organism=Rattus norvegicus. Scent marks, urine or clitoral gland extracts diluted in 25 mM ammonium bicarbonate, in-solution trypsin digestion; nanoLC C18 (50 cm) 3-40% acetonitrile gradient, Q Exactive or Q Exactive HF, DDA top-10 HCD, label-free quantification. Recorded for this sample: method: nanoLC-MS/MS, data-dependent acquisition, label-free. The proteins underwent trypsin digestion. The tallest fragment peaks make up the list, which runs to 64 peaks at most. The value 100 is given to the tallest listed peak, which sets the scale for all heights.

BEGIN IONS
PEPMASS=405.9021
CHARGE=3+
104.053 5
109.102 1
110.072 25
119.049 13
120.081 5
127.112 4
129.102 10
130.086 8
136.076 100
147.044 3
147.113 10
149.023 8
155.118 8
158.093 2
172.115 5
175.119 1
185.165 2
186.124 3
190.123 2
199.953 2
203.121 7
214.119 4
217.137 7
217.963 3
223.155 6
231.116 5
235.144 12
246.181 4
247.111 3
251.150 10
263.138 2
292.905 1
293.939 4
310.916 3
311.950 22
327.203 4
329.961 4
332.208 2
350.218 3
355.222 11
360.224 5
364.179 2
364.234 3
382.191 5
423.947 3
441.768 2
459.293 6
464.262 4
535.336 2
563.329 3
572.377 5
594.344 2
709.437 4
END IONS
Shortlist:
1. YVMIHLVNVK (prob. 99%)
Elemental formula: C57H94N14O13S
Calculated monoisotopic mass: 1214.6846 Da
Mass error: -0.1 ppm
Explained intensity: 69%
Protein match: RCG31930 (Mup4, A0A8I6A4R9)
Protein positions: 119-128
Taxon: Rattus norvegicus
Observed mass: 1214.684 Da
Stretches of unproven order: Y1-V2, M3-I4
Annotated peaks: 147.113 -> y1; 246.181 -> y2; 360.224 -> y3; 459.293 -> y4; 572.377 -> y5; 709.437 -> y6; 355.222 -> y6++; 263.138 -> b2; 129.102 -> y1-H2O; 130.086 -> y1-NH3; 235.144 -> a2; 186.124 -> int VN-CO; 203.121 -> int VM-CO; 214.119 -> int VN; 223.155 -> int IH-CO; 231.116 -> int VM; 251.150 -> int IH; 327.203 -> int LVN; 350.218 -> int HLV; 364.234 -> int IHL; 382.191 -> int MIH; 464.262 -> int HLVN; 104.053 -> imm(M); 110.072 -> imm(H); 136.076 -> imm(Y)